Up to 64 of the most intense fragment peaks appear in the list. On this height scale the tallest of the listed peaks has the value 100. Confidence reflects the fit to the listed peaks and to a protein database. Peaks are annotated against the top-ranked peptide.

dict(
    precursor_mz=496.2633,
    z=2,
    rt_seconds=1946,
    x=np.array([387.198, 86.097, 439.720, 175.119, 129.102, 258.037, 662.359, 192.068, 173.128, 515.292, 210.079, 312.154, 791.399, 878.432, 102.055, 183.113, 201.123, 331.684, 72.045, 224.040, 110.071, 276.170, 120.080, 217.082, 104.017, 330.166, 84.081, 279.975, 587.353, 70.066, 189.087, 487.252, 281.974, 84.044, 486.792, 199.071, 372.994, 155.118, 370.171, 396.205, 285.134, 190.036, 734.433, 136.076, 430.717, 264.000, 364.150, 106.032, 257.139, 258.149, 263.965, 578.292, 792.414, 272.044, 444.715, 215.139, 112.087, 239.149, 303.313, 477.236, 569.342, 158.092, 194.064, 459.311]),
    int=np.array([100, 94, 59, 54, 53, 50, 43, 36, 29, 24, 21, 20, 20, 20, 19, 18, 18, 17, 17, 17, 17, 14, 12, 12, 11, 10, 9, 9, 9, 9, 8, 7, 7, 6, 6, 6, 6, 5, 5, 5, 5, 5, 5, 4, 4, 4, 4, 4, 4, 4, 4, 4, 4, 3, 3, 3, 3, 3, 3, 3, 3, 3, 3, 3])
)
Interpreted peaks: [(175.119, "y1+ +R"), (387.198, "y3+ +PD"), (515.292, "y4+ +K"), (258.149, "y4++"), (662.359, "y5+ +F"), (331.684, "y5++"), (791.399, "y6+ +E"), (396.205, "y6++"), (878.432, "y7+ +S"), (439.720, "y7++"), (201.123, "b2+ +LS"), (330.166, "b3+ +E"), (477.236, "b4+ +F"), (158.092, "y1-NH3+"), (370.171, "y3-NH3+"), (430.717, "y7-H2O++"), (183.113, "b2-H2O+"), (312.154, "b3-H2O+"), (173.128, "a2+"), (487.252, "precursor-H2O++"), (189.087, "int. SE-CO"), (199.071, "int. SE-H2O"), (217.082, "int. SE"), (276.170, "int. FK"), (364.150, "int. SEF"), (70.066, "P immonium"), (84.044, "E-H2O immonium"), (84.081, "K-NH3 immonium"), (86.097, "L/I immonium"), (102.055, "E immonium"), (112.087, "R-NH3 immonium"), (120.080, "F immonium")]
What it could be:
1) LSEFKPDR | almost certain
Molecular formula: C44H70N12O14 | Monoisotopic mass: 990.5134 Da | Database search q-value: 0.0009 | Measured neutral mass: 990.512 Da | Cleavage: one end was not made by the enzyme | Residues whose order the peaks leave open: P6-D7

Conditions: The analysed material came from Mus musculus. Experimental condition: strain: NIH-3T3; material: fibroblast cells; treatment: retroviral transduction of ARHGAP36-LAP; time: 24 hours after transduction; medium: DMEM with 10% calf serum; extract: LAP tandem affinity purification (anti-GFP and S-protein beads), on-bead digest. Proteins were digested with trypsin.